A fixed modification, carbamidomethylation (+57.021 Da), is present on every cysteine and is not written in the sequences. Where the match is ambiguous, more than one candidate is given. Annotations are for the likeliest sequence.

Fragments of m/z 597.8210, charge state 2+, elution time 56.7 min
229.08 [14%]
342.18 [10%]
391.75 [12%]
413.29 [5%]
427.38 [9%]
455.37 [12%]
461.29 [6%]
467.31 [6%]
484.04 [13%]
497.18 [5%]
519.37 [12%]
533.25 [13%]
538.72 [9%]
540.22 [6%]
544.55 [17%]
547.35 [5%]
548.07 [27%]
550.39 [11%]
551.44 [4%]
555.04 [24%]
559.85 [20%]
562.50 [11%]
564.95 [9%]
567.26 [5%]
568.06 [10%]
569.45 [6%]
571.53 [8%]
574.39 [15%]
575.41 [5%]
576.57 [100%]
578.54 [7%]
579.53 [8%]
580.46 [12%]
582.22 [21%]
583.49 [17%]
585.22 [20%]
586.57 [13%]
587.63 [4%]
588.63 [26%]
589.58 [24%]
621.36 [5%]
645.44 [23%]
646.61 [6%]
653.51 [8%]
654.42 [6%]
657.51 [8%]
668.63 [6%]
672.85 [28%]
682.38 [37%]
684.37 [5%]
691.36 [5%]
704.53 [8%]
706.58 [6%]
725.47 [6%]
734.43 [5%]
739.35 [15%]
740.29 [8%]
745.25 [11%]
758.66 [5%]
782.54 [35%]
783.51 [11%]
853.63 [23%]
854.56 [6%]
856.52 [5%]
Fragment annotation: 782.54 y7, 853.63 y8, 645.44 y6, 574.39 y5, 229.08 b2, 533.25 b5-NH3, 484.04 y9^2, 519.37 y10^2, 391.75 y7^2, 783.51 y7 13C, 550.39 b5, 342.18 b3, 427.38 y8^2, 461.29 y4, 854.56 y8 13C, 646.61 y6 13C, 734.43 b7, 413.29 b4, 621.36 b6, 575.41 y5 13C, 551.44 b5 13C
Possible peptides: {"(carb)-NALAHALQSAR": "strong"}
Elemental formula: C49H83N19O16; Monoisotopic mass: 1193.6265 Da; Order not fixed by the main ion series: Q8-R11

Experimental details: This sample is of Mus musculus origin. Sample conditions: strain: C57BL/6J; material: soleus muscle; treatment: hindlimb unloading. Proteolysis: trypsin. Spectra were acquired on LTQ Orbitrap Elite. The fragment scans are low resolution (about ±0.5 m/z).